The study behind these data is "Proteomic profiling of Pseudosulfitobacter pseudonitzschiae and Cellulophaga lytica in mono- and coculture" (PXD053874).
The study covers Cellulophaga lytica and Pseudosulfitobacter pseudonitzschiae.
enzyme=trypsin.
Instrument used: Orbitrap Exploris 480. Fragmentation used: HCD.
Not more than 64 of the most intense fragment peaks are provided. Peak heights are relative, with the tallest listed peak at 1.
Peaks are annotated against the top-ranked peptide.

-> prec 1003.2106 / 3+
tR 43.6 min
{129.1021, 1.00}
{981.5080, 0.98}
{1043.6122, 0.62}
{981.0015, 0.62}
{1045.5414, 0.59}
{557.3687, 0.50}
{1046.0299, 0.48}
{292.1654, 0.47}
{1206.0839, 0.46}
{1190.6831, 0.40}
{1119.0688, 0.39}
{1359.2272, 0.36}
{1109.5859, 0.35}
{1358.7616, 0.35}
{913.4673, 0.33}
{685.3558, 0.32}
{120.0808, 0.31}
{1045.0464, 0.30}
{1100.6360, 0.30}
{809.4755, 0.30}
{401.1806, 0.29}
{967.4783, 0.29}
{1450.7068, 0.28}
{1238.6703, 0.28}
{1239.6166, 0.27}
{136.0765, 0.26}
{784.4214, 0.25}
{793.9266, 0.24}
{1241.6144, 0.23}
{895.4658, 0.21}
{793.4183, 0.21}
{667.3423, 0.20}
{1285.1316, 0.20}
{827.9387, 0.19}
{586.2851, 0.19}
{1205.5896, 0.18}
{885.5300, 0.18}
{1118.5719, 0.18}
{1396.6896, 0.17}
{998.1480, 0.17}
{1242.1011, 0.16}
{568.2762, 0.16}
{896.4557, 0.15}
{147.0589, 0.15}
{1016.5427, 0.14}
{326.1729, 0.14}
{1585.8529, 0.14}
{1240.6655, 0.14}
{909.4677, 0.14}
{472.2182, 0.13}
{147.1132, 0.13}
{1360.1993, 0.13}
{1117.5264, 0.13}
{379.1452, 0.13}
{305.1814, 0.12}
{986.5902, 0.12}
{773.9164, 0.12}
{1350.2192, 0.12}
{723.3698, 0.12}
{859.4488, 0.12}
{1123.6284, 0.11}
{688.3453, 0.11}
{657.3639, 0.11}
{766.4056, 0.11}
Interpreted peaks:
y1+ 147.1132
y5+ 557.3687
y9+ 986.5902
y10+ 1043.6122
y11+ 1190.6831
b2+ 292.1654
b9+ 1100.6360
b14++ 827.9387
b15++ 909.4677
y1-H2O+ 129.1021
y24-NH3++ 1350.2192
internal-PDL 326.1729
imm F 120.0808
imm Y 136.0765
Possible peptides: {"YKPDLIKEIPNVDEYFGTSQLPSLLK": "90%"}
PTMs: none | Monoisotopic mass: 3006.5954 Da | Explained intensity: 28% | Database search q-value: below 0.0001 | Protein: Ribosomal protein uS12 methylthiotransferase RimO (rimO, F0R9I8) | Protein positions: 92-117 | Neutral mass: 3006.610 Da | Stretches of unproven order: Y1-K2, P3-I9, P10-E14, T18-L21, P22-L25